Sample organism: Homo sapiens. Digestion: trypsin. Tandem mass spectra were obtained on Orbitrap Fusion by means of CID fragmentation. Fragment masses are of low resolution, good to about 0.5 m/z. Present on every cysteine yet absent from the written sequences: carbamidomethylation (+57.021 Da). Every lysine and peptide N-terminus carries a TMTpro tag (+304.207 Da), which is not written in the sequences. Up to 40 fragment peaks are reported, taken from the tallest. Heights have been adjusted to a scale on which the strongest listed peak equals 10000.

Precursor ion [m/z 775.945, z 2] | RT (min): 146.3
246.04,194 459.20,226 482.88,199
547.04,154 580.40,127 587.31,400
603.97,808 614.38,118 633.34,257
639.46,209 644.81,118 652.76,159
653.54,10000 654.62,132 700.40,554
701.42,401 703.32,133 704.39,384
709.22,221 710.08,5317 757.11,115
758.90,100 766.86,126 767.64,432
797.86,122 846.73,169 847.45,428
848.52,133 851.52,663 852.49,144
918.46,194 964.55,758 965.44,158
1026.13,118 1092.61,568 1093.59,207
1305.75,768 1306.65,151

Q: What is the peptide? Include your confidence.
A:
#1 TNIAFLQNVLN, confident, 99%

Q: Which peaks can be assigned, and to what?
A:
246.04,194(?) 459.20,226(y4) 482.88,199(?)
547.04,154(?) 580.40,127(?) 587.31,400(y5)
603.97,808(b8^2) 614.38,118(?) 633.34,257(b3)
639.46,209(?) 644.81,118(?) 652.76,159(?)
653.54,10000(?) 654.62,132(?) 700.40,554(y6)
701.42,401(?) 703.32,133(?) 704.39,384(b4)
709.22,221(?) 710.08,5317(?) 757.11,115(?)
758.90,100(?) 766.86,126(?) 767.64,432(?)
797.86,122(?) 846.73,169(?) 847.45,428(y7)
848.52,133(y7 isotope) 851.52,663(b5) 852.49,144(b5 isotope)
918.46,194(?) 964.55,758(b6) 965.44,158(b6 isotope)
1026.13,118(?) 1092.61,568(b7) 1093.59,207(b7 isotope)
1305.75,768(b9) 1306.65,151(b9 isotope)

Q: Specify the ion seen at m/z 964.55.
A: For m/z 964.55, the assignment is b6: the first 6 residues (TNIAFL), charge 1+.

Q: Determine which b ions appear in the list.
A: b3, b4, b5, b6, b7, b8 and b9.